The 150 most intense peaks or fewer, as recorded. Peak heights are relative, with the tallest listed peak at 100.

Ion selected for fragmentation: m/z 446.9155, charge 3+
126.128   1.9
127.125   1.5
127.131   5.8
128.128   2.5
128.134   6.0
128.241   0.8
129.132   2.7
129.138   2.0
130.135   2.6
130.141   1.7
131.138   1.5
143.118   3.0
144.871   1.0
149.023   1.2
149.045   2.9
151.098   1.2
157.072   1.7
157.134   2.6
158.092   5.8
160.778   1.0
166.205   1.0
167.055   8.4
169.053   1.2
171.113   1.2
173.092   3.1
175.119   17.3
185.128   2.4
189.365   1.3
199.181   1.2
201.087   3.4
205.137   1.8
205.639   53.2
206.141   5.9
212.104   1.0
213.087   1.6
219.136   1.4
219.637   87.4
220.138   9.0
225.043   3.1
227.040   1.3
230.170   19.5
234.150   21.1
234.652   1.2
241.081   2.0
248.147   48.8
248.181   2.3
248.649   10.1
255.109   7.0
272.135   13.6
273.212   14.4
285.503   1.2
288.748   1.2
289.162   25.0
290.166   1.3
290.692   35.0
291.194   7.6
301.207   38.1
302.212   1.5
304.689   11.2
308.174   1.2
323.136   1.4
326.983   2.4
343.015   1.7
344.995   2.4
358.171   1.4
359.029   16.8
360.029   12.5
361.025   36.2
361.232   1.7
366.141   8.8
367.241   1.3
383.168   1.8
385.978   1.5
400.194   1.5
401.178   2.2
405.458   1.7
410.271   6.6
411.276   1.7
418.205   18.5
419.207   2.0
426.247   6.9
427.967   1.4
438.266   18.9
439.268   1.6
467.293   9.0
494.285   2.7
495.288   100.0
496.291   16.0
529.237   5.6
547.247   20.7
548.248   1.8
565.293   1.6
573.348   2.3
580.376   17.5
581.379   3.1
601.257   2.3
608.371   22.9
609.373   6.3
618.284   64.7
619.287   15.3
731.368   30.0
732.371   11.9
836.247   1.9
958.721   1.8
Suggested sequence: [TMT6plex]-AHGLLAEENR [confident, 99%]
Share of listed intensity explained: 72%
Organism: Homo sapiens
Precursor neutral mass: 1337.725 Da
Peak annotations:
  495.288 b3
  219.637 b2++
  618.284 y5
  248.147 b3++
  301.207 b1
  731.368 y6
  289.162 y2
  608.371 b4
  547.247 y4
  230.170 tag ion
  438.266 b2
  418.205 y3
  580.376 a4
  175.119 y1
  496.291 b3 isotope
  619.287 y5 isotope
  273.212 a1
  272.135 y2-NH3
  732.371 y6 isotope
  304.689 b4++
  248.649 b3++ isotope
  220.138 b2++ isotope
  467.293 a3
  410.271 a2
  609.373 b4 isotope
  128.134 reporter
  158.092 y1-NH3
  127.131 reporter
  529.237 y4-H2O
  201.087 internal-AE
  581.379 a4 isotope
  173.092 internal-AE-CO
  143.118 internal-GL-CO
  129.132 reporter
  130.135 reporter
  157.134 internal-LA-CO
  128.128 reporter
  185.128 internal-LA
  601.257 y5-NH3
  401.178 y3-NH3
  419.207 y3 isotope
  129.138 reporter
  126.128 reporter
  548.248 y4 isotope
  361.232 b5++
  130.141 reporter
  411.276 a2 isotope
  439.268 b2 isotope
  127.125 reporter
  400.194 y3-H2O
  131.138 reporter
  302.212 b1 isotope
  290.166 y2 isotope
  171.113 internal-GL
  308.174 internal-HGL

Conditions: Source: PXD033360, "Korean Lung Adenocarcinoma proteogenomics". The specimen is from Homo sapiens. The peptides result from digestion with trypsin. For these measurements the instrument was Q Exactive and fragmentation was done by HCD.